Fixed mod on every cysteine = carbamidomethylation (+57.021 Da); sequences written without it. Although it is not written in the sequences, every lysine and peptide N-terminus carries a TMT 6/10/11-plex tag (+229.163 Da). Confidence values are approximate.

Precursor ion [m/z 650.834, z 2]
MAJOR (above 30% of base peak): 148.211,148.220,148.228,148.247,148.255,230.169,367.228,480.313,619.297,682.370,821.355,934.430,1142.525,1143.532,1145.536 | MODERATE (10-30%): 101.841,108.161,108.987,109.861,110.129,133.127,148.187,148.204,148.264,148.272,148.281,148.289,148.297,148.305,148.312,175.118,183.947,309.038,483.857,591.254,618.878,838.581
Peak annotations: y1 +R = 175.118, y5 = 619.297, y7 +SD = 821.355, y8 +L = 934.430, b1 +H = 367.228, b2 +L = 480.313, b4 +SD = 682.370, cleaved tag = 230.169
Top hit: HLSDGNICR, good, 95%
PTMs: only the fixed ones | Calculated mass: 1299.6557 Da | Bonds covered: 4 of 8 | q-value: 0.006 | Protein: AB hydrolase-1 domain-containing protein (BPHL, A0ABI7ZMW6) | Position in protein: 218-226 | Taxon: Felis catus | Measured neutral mass: 1299.653 Da | Residues whose order the peaks leave open: S3-D4, G5-C8

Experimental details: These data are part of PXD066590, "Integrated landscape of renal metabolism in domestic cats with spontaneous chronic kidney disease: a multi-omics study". Organism of origin: Felis catus. The study profiles metabolic reprogramming in the kidneys of domestic cats with spontaneous chronic kidney disease, comparing healthy controls, early-stage (IRIS 1/2) and late-stage (IRIS 3/4) CKD. Renal cortex and medulla proteomes were measured with TMT 6-plex multiplexing, with pooled reference channels in every set, alongside serum metabolomics and tissue RNA-seq. Recorded for this sample: material: kidney cortex. Proteolysis: trypsin. Instrument: Orbitrap Fusion Lumos.